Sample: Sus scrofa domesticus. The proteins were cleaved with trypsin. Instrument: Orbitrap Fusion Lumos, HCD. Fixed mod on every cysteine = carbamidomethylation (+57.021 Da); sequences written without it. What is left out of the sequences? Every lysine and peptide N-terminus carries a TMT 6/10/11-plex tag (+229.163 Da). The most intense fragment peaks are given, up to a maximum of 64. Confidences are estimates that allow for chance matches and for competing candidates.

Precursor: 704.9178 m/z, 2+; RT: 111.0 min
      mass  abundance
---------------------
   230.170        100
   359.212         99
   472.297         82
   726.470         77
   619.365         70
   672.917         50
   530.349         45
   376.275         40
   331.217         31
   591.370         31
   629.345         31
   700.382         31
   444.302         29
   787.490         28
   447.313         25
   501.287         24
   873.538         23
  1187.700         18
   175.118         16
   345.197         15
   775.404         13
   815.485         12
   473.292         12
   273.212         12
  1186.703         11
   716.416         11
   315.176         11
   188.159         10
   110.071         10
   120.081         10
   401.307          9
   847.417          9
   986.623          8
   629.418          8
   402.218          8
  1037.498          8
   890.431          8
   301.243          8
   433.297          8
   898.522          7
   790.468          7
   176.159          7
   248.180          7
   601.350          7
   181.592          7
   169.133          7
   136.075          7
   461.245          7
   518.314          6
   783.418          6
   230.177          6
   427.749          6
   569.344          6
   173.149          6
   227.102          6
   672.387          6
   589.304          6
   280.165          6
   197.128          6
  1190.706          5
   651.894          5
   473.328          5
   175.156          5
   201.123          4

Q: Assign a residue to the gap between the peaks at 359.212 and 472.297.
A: The two peaks differ by 113.085; this matches leucine or isoleucine (L/I), residue mass 113.084.

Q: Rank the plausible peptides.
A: EIFPVM(+15.99)AK 0.99

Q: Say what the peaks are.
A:
- 120.08: imm(F)
- 230.17: cleaved tag
- 331.22: a1
- 359.21: b1
- 376.28: y1
- 444.30: a2
- 447.31: y2
- 472.30: b2
- 530.35: y3-CH4SO
- 591.37: a3
- 601.35: b3-H2O
- 619.37: b3
- 629.42: y4-CH4SO
- 672.92: precursor-CH4SO²⁺
- 716.42: b4
- 726.47: y5-CH4SO
- 787.49: a5
- 790.47: y5
- 815.49: b5
- 873.54: y6-CH4SO
- 898.52: b6-CH4SO
- 986.62: y7-CH4SO

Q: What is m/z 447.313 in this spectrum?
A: The signal at m/z 447.313 is annotated y2: the last 2 residues (AK), charge 1+.